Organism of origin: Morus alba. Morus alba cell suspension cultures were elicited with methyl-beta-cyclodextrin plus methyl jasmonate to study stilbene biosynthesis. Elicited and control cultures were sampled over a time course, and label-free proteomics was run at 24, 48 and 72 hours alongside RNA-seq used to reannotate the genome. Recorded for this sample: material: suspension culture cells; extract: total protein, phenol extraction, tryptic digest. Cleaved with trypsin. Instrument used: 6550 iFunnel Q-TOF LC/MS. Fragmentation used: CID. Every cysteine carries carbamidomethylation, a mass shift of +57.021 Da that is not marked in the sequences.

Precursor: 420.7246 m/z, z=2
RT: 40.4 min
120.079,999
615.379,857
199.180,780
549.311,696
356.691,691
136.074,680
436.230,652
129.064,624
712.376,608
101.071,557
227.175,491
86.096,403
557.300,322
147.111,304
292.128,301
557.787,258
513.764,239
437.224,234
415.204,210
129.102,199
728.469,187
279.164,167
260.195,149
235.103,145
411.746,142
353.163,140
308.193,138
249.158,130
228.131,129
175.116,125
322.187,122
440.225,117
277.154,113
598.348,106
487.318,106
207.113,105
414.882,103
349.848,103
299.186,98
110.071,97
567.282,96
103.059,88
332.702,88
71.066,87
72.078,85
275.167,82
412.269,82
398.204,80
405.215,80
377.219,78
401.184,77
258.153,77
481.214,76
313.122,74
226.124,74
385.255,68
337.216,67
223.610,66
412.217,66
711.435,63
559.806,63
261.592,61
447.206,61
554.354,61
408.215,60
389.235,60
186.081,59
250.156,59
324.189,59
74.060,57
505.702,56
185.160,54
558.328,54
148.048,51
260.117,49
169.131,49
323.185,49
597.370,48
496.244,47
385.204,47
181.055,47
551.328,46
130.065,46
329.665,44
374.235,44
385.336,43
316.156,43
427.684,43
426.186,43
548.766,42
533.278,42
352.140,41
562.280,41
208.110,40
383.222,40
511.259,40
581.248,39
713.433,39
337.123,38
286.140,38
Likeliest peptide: GAYLNFR 95%
Modifications: none
Precursor mass error: +6.7 ppm
Share of listed intensity explained: 43%
Bonds covered: 5 of 6
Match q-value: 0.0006
Ion assignments:
immonium F: 120.08
y4: 549.31
y5++: 356.69
immonium Y: 136.07
y3: 436.23
b2: 129.06
y5: 712.38
a2: 101.07
immonium L/I: 86.10
b3: 292.13
int(YL-CO): 249.16
int(LN): 228.13
y1: 175.12
y2: 322.19
int(YL): 277.15
b4: 405.22
a4: 377.22